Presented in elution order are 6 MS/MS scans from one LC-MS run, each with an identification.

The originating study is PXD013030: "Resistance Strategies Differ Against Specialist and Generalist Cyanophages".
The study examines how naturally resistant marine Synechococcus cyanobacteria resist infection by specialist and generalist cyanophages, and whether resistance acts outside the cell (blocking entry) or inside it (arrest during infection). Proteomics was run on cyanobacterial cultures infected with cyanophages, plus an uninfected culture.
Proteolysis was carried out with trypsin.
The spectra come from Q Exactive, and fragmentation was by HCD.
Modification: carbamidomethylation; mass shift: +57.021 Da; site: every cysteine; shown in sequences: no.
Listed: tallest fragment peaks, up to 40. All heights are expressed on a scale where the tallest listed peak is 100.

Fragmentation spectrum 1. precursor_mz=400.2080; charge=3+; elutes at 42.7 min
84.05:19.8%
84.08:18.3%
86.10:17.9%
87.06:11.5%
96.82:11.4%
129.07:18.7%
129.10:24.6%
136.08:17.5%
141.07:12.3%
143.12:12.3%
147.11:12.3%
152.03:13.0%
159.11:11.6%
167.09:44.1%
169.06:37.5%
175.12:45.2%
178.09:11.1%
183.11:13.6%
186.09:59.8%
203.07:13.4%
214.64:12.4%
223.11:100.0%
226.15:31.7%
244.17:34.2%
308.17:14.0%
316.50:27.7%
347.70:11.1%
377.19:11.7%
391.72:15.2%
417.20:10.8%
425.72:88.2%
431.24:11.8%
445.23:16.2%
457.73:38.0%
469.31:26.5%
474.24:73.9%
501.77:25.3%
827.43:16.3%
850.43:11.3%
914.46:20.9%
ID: GQVSDENPKPK
Est. probability: 99%
PTMs: none; Cleavages seen: 6 of 10
Peak labels:
84.05:19.8% imm E-H2O
84.08:18.3% imm K-NH3
86.10:17.9% ?
87.06:11.5% imm N
96.82:11.4% ?
129.07:18.7% ?
129.10:24.6% y1-H2O
136.08:17.5% ?
141.07:12.3% ?
143.12:12.3% ?
147.11:12.3% y1
152.03:13.0% ?
159.11:11.6% ?
167.09:44.1% ?
169.06:37.5% b2-NH3
175.12:45.2% ?
178.09:11.1% ?
183.11:13.6% ?
186.09:59.8% b2
203.07:13.4% ?
214.64:12.4% ?
223.11:100.0% ?
226.15:31.7% y2-H2O
244.17:34.2% y2
308.17:14.0% ?
316.50:27.7% ?
347.70:11.1% y6-H2O^2+
377.19:11.7% ?
391.72:15.2% ?
417.20:10.8% ?
425.72:88.2% ?
431.24:11.8% ?
445.23:16.2% ?
457.73:38.0% y8^2+
469.31:26.5% y4
474.24:73.9% ?
501.77:25.3% ?
827.43:16.3% y7
850.43:11.3% ?
914.46:20.9% y8

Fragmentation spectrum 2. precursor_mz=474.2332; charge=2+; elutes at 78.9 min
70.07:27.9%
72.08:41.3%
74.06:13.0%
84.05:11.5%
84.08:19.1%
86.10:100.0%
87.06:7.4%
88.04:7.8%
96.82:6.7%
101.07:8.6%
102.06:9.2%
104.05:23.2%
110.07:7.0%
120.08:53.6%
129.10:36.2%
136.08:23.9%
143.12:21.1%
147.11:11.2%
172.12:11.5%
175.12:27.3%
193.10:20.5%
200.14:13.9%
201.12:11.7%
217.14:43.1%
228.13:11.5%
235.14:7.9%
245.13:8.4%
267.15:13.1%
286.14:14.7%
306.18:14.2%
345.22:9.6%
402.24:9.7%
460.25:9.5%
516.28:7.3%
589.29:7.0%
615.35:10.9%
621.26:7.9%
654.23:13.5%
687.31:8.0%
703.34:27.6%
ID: MLNEDLGR
Est. probability: 99%
PTMs: none; Cleavages seen: 5 of 7
Peak labels:
70.07:27.9% ?
72.08:41.3% ?
74.06:13.0% ?
84.05:11.5% imm E-H2O
84.08:19.1% ?
86.10:100.0% imm L/I
87.06:7.4% imm N
88.04:7.8% imm D
96.82:6.7% ?
101.07:8.6% ?
102.06:9.2% imm E
104.05:23.2% imm M
110.07:7.0% ?
120.08:53.6% ?
129.10:36.2% ?
136.08:23.9% ?
143.12:21.1% ?
147.11:11.2% ?
172.12:11.5% ?
175.12:27.3% y1
193.10:20.5% ?
200.14:13.9% ?
201.12:11.7% ?
217.14:43.1% a2
228.13:11.5% ?
235.14:7.9% ?
245.13:8.4% b2
267.15:13.1% ?
286.14:14.7% int DLG
306.18:14.2% ?
345.22:9.6% y3
402.24:9.7% ?
460.25:9.5% y4
516.28:7.3% ?
589.29:7.0% y5
615.35:10.9% ?
621.26:7.9% ?
654.23:13.5% ?
687.31:8.0% ?
703.34:27.6% y6

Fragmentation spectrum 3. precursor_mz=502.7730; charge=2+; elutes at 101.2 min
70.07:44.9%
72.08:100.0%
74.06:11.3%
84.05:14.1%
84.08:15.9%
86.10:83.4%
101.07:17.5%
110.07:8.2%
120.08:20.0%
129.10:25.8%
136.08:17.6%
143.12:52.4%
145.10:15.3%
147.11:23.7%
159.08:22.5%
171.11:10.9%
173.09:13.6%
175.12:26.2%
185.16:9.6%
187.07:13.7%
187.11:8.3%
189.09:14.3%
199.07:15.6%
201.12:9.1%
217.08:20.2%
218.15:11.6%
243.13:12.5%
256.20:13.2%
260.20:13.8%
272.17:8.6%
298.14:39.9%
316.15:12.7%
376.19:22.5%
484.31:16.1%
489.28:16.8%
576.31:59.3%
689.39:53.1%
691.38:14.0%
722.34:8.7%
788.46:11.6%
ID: DTVLSLGGSR
Est. probability: 99%
PTMs: none; Cleavages seen: 6 of 9
Peak labels:
70.07:44.9% ?
72.08:100.0% imm V
74.06:11.3% imm T
84.05:14.1% ?
84.08:15.9% ?
86.10:83.4% imm L/I
101.07:17.5% ?
110.07:8.2% ?
120.08:20.0% ?
129.10:25.8% ?
136.08:17.6% ?
143.12:52.4% int LG-CO
145.10:15.3% ?
147.11:23.7% ?
159.08:22.5% ?
171.11:10.9% int LG
173.09:13.6% ?
175.12:26.2% y1
185.16:9.6% ?
187.07:13.7% ?
187.11:8.3% ?
189.09:14.3% a2
199.07:15.6% b2-H2O
201.12:9.1% int TV
217.08:20.2% b2
218.15:11.6% ?
243.13:12.5% ?
256.20:13.2% ?
260.20:13.8% ?
272.17:8.6% ?
298.14:39.9% b3-H2O
316.15:12.7% b3
376.19:22.5% y4
484.31:16.1% ?
489.28:16.8% y5
576.31:59.3% y6
689.39:53.1% y7
691.38:14.0% ?
722.34:8.7% ?
788.46:11.6% y8

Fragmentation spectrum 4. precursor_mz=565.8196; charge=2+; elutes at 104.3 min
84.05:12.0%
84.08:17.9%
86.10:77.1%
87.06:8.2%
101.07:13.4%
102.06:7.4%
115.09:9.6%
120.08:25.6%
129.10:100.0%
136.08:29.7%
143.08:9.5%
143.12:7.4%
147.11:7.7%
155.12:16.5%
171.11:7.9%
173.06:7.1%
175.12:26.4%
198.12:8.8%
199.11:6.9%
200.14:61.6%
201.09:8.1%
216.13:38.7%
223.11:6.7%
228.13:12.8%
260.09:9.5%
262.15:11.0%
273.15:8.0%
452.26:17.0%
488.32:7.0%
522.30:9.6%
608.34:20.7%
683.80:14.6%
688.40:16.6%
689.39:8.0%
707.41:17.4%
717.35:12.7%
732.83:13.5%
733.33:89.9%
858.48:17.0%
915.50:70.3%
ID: SKGPSWVTLR
Est. probability: 99%
PTMs: none; Cleavages seen: 5 of 9
Peak labels:
84.05:12.0% ?
84.08:17.9% imm K-NH3
86.10:77.1% imm L/I
87.06:8.2% ?
101.07:13.4% ?
102.06:7.4% ?
115.09:9.6% ?
120.08:25.6% ?
129.10:100.0% ?
136.08:29.7% ?
143.08:9.5% ?
143.12:7.4% ?
147.11:7.7% ?
155.12:16.5% ?
171.11:7.9% ?
173.06:7.1% ?
175.12:26.4% y1
198.12:8.8% b2-H2O
199.11:6.9% b2-NH3
200.14:61.6% ?
201.09:8.1% ?
216.13:38.7% b2
223.11:6.7% ?
228.13:12.8% ?
260.09:9.5% ?
262.15:11.0% ?
273.15:8.0% b3
452.26:17.0% ?
488.32:7.0% y4
522.30:9.6% y9^2+
608.34:20.7% ?
683.80:14.6% ?
688.40:16.6% ?
689.39:8.0% ?
707.41:17.4% ?
717.35:12.7% ?
732.83:13.5% ?
733.33:89.9% ?
858.48:17.0% y7
915.50:70.3% y8

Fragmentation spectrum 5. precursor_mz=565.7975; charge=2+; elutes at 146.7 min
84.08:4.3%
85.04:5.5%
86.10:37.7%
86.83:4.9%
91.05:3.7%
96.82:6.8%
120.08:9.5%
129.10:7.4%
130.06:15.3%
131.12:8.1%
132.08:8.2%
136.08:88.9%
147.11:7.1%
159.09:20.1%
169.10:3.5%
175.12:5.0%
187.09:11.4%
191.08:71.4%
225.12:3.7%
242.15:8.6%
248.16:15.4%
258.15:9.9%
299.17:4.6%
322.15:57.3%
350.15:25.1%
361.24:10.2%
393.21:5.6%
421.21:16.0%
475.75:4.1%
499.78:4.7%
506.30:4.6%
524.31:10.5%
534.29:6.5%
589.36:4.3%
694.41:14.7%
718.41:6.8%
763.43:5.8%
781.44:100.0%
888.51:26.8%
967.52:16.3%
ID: YWSGLYITK
Est. probability: 99%
PTMs: none; Cleavages seen: 7 of 8
Peak labels:
84.08:4.3% imm K-NH3
85.04:5.5% ?
86.10:37.7% imm L/I
86.83:4.9% ?
91.05:3.7% ?
96.82:6.8% ?
120.08:9.5% ?
129.10:7.4% y1-H2O
130.06:15.3% ?
131.12:8.1% ?
132.08:8.2% ?
136.08:88.9% imm Y
147.11:7.1% y1
159.09:20.1% imm W
169.10:3.5% ?
175.12:5.0% ?
187.09:11.4% ?
191.08:71.4% ?
225.12:3.7% ?
242.15:8.6% ?
248.16:15.4% y2
258.15:9.9% int SGL
299.17:4.6% ?
322.15:57.3% a2
350.15:25.1% b2
361.24:10.2% y3
393.21:5.6% ?
421.21:16.0% int SGLY
475.75:4.1% y8-NH3^2+
499.78:4.7% ?
506.30:4.6% y4-H2O
524.31:10.5% y4
534.29:6.5% ?
589.36:4.3% ?
694.41:14.7% y6
718.41:6.8% ?
763.43:5.8% y7-H2O
781.44:100.0% y7
888.51:26.8% ?
967.52:16.3% y8

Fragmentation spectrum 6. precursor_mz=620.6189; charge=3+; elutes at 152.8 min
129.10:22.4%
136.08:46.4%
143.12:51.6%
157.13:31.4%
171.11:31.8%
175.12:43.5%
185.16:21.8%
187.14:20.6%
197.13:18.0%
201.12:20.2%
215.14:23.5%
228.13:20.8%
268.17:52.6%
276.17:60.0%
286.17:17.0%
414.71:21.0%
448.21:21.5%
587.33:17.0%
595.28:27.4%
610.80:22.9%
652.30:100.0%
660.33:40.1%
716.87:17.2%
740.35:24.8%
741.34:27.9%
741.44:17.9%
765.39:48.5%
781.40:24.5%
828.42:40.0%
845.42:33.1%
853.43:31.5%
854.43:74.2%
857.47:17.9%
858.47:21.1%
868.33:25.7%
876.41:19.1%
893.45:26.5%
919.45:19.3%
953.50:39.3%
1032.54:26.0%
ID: SSDTDGYAAVQIGFGDTR
Est. probability: 90%
PTMs: none; Cleavages seen: 8 of 17
Peak labels:
129.10:22.4% ?
136.08:46.4% imm Y
143.12:51.6% ?
157.13:31.4% ?
171.11:31.8% ?
175.12:43.5% y1
185.16:21.8% ?
187.14:20.6% ?
197.13:18.0% ?
201.12:20.2% ?
215.14:23.5% ?
228.13:20.8% ?
268.17:52.6% ?
276.17:60.0% y2
286.17:17.0% ?
414.71:21.0% ?
448.21:21.5% y4
587.33:17.0% ?
595.28:27.4% y5
610.80:22.9% ?
652.30:100.0% y6
660.33:40.1% ?
716.87:17.2% ?
740.35:24.8% ?
741.34:27.9% ?
741.44:17.9% ?
765.39:48.5% y7
781.40:24.5% ?
828.42:40.0% ?
845.42:33.1% ?
853.43:31.5% ?
854.43:74.2% ?
857.47:17.9% ?
858.47:21.1% ?
868.33:25.7% b9
876.41:19.1% y8-NH3
893.45:26.5% y8
919.45:19.3% ?
953.50:39.3% ?
1032.54:26.0% ?